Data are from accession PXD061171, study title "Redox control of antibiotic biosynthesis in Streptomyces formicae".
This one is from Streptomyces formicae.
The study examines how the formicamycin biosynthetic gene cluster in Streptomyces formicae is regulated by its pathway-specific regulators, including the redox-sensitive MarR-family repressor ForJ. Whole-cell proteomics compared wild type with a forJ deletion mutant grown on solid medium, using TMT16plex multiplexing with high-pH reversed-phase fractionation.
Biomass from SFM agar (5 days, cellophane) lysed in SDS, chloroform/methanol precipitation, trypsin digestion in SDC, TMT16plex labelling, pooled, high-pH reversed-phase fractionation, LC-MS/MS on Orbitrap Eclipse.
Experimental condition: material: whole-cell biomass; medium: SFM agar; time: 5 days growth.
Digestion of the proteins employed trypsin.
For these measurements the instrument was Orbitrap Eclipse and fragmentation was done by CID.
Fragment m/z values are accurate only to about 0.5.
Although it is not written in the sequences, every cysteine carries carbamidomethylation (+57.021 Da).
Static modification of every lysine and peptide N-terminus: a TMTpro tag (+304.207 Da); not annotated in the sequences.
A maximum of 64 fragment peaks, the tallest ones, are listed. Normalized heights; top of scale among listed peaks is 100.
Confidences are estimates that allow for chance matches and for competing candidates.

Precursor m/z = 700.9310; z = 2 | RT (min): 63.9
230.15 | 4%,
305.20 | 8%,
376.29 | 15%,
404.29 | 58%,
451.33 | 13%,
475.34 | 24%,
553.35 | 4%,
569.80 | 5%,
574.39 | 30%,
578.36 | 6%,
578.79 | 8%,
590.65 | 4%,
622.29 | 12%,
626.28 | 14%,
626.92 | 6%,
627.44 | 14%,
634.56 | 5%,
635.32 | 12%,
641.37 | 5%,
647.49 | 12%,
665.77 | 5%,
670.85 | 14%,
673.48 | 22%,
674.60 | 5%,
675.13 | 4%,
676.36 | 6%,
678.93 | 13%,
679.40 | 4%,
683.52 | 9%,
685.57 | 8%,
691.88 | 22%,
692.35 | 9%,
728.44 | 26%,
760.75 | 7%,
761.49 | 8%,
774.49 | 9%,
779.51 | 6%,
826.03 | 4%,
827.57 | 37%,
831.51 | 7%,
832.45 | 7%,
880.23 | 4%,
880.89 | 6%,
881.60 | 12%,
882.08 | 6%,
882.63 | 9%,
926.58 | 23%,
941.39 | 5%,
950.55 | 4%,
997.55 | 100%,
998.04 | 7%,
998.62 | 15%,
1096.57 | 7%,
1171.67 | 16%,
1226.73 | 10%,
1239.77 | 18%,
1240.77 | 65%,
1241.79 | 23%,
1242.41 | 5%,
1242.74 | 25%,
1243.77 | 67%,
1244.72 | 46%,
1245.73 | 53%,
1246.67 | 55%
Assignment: VAVVTGPNLAR (prob. 99%)
Chemical formula: C56[13C]7H110N16[15N]2O17
Explained intensity: 37%
Source protein: Glycerol-3-phosphate dehydrogenase [NAD(P)+] (gpsA, A0A291QH40)
Position in protein: 140-150
Precursor neutral mass: 1399.847 Da
Stretches of unproven order: P7-A10
Labelled peaks: 997.55 (y10) | 404.29 (b1) | 827.57 (y8) | 574.39 (b3) | 728.44 (y7) | 475.34 (b2) | 926.58 (y9) | 691.88 (prec-H2O++) | 673.48 (b4) | 376.29 (a1) | 1226.73 (b10) | 774.49 (b5) | 831.51 (b6) | 674.60 (b4 isotope) | 553.35 (y5-NH3)